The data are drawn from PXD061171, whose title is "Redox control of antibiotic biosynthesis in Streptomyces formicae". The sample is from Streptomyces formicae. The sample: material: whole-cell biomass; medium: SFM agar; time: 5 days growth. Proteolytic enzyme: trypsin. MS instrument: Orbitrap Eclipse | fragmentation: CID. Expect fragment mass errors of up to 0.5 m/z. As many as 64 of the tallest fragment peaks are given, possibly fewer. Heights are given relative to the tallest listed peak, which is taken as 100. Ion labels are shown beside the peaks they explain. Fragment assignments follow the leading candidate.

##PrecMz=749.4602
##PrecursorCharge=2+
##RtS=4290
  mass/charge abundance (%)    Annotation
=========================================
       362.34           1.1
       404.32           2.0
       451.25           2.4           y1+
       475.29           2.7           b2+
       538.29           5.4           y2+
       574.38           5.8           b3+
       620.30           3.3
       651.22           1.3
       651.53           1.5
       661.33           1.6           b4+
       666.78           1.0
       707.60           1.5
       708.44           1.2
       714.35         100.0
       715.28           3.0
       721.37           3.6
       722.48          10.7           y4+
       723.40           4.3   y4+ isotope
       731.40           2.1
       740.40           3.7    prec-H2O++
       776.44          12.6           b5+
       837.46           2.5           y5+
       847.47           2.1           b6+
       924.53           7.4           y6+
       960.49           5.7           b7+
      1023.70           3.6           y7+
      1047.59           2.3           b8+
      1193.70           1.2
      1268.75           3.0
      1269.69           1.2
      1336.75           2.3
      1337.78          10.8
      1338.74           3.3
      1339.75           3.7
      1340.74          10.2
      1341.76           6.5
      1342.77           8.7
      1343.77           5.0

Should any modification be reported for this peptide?
Yes, it bears a TMTpro tag on the N-terminus and a TMTpro tag on K9.

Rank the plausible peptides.
[TMTpro]-GLVSDALSK[TMTpro] 0.99

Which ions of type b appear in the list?
b2, b3, b4, b5, b6, b7 and b8.

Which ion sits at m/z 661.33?
m/z: 661.33 | Ion: b4+ | Description: the first 4 residues (GLVS), charge 1+